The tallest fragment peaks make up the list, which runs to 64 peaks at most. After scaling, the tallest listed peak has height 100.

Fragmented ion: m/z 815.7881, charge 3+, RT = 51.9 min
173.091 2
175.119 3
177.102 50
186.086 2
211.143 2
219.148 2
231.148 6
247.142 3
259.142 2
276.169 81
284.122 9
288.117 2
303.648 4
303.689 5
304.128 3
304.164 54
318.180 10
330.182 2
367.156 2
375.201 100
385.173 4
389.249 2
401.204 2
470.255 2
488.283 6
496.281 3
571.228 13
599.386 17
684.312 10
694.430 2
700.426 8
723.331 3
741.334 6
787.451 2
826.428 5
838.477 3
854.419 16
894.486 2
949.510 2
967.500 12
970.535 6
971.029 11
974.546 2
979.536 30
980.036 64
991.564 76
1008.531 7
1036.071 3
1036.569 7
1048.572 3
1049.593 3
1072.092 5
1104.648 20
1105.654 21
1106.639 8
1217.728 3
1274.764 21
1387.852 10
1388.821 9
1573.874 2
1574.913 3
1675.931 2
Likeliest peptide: (cam)-FVALPGETGELGILPGHTPLITR (likely)
Measured neutral mass: 2444.342 Da
Peaks accounted for:
m/z 175.119: y1
m/z 276.169: y2
m/z 389.249: y3
m/z 599.386: y5
m/z 700.426: y6
m/z 991.564: y9
m/z 496.281: y9++
m/z 1104.648: y10
m/z 1217.728: y11
m/z 1274.764: y12
m/z 1387.852: y13
m/z 694.430: y13++
m/z 787.451: y15++
m/z 979.536: y19++
m/z 1036.071: y20++
m/z 304.164: b2
m/z 375.201: b3
m/z 488.283: b4
m/z 259.142: y2-NH3
m/z 974.546: y9-NH3
m/z 970.535: y19-H2O++
m/z 971.029: y19-NH3++
m/z 177.102: a1
m/z 211.143: internal-LP
m/z 284.122: internal-PGE
m/z 288.117: internal-GET
m/z 385.173: internal-PGET
m/z 401.204: internal-TGEL
m/z 980.036: y19++ isotope
m/z 1105.654: y10 isotope

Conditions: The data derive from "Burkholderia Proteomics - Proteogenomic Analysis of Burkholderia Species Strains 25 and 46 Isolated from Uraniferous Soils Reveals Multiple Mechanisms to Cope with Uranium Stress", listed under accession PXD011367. The origin of the sample is Burkholderia sp. H5.7(2011). Proteins were proteolysed with trypsin. The measurements were made on Q Exactive.